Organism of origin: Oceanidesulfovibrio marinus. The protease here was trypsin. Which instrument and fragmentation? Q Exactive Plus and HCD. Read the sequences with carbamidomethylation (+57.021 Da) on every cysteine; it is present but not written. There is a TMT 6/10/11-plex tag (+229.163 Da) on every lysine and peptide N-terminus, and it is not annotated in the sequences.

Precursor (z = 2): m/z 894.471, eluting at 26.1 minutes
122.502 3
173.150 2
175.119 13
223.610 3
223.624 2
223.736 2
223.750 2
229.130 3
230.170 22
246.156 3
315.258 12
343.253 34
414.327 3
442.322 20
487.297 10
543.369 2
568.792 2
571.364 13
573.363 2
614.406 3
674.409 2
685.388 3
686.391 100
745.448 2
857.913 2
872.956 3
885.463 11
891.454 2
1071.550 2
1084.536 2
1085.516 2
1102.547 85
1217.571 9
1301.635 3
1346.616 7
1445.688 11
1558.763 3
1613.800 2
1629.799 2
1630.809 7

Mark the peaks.
- b4, 686.391
- y10, 1102.547
- b1, 343.253
- intact tag, 230.170
- b2, 442.322
- y1, 175.119
- b3, 571.364
- a1, 315.258
- prec-H2O^2, 885.463
- y13, 1445.688
- y4, 487.297
- y11, 1217.571
- y12, 1346.616
- b10, 1301.635
- y2, 246.156
- a2, 414.327
- y2-NH3, 229.130
- y8, 891.454
- a3, 543.369
- b8, 1071.550
- y10-NH3, 1085.516
- y10-H2O, 1084.536

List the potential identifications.
1) LVEDPNSSTEQIAR: secure

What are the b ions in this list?
b1, b2, b3, b4, b8 and b10.